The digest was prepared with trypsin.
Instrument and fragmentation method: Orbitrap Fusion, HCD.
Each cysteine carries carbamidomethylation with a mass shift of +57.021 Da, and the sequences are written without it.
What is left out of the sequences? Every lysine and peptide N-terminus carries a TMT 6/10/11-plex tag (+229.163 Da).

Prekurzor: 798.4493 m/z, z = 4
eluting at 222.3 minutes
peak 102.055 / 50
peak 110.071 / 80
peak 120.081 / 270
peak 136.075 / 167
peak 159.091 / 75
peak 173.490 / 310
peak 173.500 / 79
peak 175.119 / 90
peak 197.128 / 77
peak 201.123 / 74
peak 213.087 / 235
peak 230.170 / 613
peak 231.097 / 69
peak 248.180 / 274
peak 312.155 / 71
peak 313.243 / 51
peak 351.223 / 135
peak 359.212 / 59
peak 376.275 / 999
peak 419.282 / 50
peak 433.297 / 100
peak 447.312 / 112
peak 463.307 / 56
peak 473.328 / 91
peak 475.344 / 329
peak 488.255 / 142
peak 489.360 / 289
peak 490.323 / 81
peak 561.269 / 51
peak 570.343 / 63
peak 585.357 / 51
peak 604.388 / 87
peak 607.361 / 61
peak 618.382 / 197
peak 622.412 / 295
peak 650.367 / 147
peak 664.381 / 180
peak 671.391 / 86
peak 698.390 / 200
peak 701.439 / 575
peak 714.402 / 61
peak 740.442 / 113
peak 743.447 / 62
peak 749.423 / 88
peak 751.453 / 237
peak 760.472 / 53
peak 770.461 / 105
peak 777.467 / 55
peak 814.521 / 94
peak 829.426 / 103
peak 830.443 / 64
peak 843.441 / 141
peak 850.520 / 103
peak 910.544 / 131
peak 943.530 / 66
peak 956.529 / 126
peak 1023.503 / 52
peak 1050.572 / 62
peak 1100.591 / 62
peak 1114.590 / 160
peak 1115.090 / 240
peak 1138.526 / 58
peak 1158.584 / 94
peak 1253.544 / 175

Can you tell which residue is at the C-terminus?
Lysine (K).

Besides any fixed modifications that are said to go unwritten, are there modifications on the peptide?
No modifications to list.

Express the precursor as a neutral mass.
Mass (neutral) 3189.768 Da, computed as (m/z − 1.00728) × 4.

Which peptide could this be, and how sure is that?
EEPIVIPDKPYTEEEIVEFVK
Chance of being right: 99%
Other contenders: n/a

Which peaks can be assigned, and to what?
102.055 (imm(E)); 120.081 (imm(F)); 136.075 (imm(Y)); 230.170 (whole tag); 359.212 (b(1)+); 376.275 (y(1)+); 475.344 (y(2)+); 488.255 (b(2)+); 570.343 (int. PDK); 618.382 (int. KPY); 622.412 (y(3)+); 698.390 (b(4)+); 740.442 (b(9)++); 751.453 (y(4)+); 850.520 (y(5)+); 910.544 (b(6)+); 1114.590 (b(15)++); 1115.090 (b(15)++ 13C)

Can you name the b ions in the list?
b1, b2, b4, b6, b9 and b15.

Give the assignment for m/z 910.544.
m/z 910.544: b(6)+, the first 6 residues (EEPIVI), charge 1+.

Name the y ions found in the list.
y1, y2, y3, y4 and y5.

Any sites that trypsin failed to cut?
Zero.